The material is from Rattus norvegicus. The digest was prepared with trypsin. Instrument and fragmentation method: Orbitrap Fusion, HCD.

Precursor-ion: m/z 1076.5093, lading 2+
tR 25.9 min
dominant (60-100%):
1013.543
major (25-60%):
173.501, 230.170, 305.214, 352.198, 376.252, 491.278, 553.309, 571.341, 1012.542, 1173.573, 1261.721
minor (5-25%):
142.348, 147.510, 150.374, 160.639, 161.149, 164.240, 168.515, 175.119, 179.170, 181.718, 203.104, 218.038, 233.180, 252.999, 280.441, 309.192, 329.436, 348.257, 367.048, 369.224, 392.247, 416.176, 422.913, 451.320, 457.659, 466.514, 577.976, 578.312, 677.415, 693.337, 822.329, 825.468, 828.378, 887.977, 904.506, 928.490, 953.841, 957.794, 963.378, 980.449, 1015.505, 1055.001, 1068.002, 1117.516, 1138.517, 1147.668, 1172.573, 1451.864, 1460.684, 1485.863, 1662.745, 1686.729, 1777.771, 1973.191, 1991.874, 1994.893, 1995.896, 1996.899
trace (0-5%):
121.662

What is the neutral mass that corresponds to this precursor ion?
2151.004 Da, found by subtracting 1.00728 from the m/z and multiplying the difference by 2.

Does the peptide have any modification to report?
The answer is yes: a TMTpro tag on the N-terminus and carbamidomethylation on C10.

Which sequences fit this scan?
(tmtpro)-ADSDTADSAC(cam)TTVPSPPR (99%)

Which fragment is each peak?
175.119: y1; 305.214: intact tag; 348.257: a1; 352.198: y3-NH3; 369.224: y3; 376.252: b1; 491.278: b2; 553.309: y5; 578.312: b3; 693.337: b4; 980.449: b7; 1068.002: parent-NH3^2; 1138.517: b9; 1172.573: y11

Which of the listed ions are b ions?
b1, b2, b3, b4, b7 and b9.

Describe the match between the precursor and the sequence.
Calculated m/z 1076.5110 implies an error of -1.6 ppm.

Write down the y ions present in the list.
y1, y3, y5 and y11.

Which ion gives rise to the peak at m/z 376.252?
Peak at m/z 376.252, assigned b1: the first residue (A), charge 1+.